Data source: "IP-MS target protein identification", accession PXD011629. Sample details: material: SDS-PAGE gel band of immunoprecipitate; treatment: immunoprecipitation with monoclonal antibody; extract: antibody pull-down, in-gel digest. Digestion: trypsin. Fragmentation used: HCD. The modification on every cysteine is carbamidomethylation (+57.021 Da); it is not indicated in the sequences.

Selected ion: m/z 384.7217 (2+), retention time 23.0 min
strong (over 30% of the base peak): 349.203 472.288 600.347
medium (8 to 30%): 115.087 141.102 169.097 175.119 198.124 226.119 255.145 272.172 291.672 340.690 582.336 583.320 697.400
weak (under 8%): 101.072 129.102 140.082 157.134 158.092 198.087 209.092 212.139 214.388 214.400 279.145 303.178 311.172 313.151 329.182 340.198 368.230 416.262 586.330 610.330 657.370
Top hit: APQSIPR
ID confidence: 98%
Mods: none; Theoretical neutral mass: 767.4290 Da; Error: -0.2 ppm; Share of listed intensity explained: 92%; Bond coverage: 5 of 6; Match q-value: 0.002; Observed mass: 767.429 Da; Order not shown by the fragments: S4-I5
Peak identities:
101.072: immonium Q
141.102: a2
158.092: y1-NH3
169.097: b2
175.119: y1
198.124: PQ-CO internal
226.119: PQ internal
255.145: y2-NH3
272.172: y2
279.145: b3-H2O
291.672: y5-H2O(2+)
311.172: QSI-H2O internal
313.151: PQS internal
329.182: QSI internal
340.198: y6-H2O(2+)
340.690: y6-NH3(2+)
349.203: y6(2+)
368.230: y3-NH3
472.288: y4
582.336: y5-H2O
583.320: y5-NH3
600.347: y5
697.400: y6